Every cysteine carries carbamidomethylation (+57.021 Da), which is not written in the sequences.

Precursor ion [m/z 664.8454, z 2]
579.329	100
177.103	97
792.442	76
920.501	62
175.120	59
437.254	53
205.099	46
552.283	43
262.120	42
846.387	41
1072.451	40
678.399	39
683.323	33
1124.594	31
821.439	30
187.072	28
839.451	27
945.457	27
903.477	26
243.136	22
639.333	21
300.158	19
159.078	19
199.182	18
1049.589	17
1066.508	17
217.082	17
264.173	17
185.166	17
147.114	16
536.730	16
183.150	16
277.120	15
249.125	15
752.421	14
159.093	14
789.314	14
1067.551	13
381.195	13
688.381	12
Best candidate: GFGFQNVGSFIR (99%)
Elemental formula: C62H89N17O16; Monoisotopic mass: 1327.6673 Da; Backbone bonds with an ion: 7 of 11; Species: Bombyx mori; Measured neutral mass: 1327.676 Da
Assigned peaks:
y1	175.120
y5	579.329
y6	678.399
y7	792.442
y8	920.501
y10	1124.594
b2	205.099
b3	262.120
y8-NH3	903.477
a2	177.103
Another precursor seems to contribute: IVSMHALSPIVYMNYVR, charge 3, m/z 665.02; its peaks: y3 437.254, b6 639.333, b7 752.421, b8 839.451, b10 1049.589

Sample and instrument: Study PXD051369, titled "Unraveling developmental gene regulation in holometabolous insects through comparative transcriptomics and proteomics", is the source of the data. Taxon: Bombyx mori. Recorded for this sample: material: whole animal; time: egg, freshly laid (white); stage: egg. Digestion: trypsin. Acquisition: HCD on Orbitrap Exploris 480.